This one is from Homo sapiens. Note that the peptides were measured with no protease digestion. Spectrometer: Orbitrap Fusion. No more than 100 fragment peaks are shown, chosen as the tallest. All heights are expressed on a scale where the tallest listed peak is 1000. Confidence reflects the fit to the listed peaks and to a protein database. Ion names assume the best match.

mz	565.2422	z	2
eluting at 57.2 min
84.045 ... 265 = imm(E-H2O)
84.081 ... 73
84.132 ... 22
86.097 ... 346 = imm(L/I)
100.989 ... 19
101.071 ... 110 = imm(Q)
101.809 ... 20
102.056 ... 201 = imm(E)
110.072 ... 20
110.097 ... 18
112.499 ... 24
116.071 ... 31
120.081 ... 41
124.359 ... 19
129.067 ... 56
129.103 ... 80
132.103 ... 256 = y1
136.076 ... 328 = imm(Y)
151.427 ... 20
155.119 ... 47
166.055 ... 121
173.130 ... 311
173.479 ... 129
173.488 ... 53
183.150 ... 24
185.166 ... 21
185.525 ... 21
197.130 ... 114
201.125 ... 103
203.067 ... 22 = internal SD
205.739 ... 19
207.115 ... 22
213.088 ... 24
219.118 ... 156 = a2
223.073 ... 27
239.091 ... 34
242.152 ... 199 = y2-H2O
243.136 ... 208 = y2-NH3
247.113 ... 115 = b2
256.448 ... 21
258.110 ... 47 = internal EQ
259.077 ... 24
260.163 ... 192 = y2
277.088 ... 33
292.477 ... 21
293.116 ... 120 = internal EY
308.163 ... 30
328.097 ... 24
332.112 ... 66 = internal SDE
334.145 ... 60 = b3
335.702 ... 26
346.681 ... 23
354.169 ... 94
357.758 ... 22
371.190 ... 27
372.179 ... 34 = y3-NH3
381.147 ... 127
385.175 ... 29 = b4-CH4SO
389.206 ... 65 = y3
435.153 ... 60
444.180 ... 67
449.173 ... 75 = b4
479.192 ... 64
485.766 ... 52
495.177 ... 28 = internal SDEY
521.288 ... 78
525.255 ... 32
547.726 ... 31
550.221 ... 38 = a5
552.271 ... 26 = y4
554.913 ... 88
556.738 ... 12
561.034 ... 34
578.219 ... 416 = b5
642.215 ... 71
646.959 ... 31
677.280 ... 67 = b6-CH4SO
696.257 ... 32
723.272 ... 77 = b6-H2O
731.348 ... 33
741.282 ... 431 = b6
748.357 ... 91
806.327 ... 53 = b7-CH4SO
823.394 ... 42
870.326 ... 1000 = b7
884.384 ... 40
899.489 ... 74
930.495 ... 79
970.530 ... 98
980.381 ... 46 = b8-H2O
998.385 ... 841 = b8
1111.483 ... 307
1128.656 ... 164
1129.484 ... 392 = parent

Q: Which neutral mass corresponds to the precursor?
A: It comes to 1128.470 Da, via (m/z − 1.00728) × 2.

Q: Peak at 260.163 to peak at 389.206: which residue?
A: The interval measures 129.043 and matches glutamate (E), residue mass 129.043.

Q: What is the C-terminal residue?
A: Leucine or isoleucine (L/I)

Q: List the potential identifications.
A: M[Oxidation]VSDEYEQL 0.99

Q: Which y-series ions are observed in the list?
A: y1, y2, y3 and y4.

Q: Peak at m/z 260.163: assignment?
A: m/z 260.163 is assigned as y2, that is, the last 2 residues (QL), charge 1+.

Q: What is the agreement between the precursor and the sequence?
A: That is an error of +4.7 ppm, since the calculated m/z is 565.2395.

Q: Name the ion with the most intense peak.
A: m/z 870.326, ion b7, the first 7 residues (MVSDEYE), charge 1+.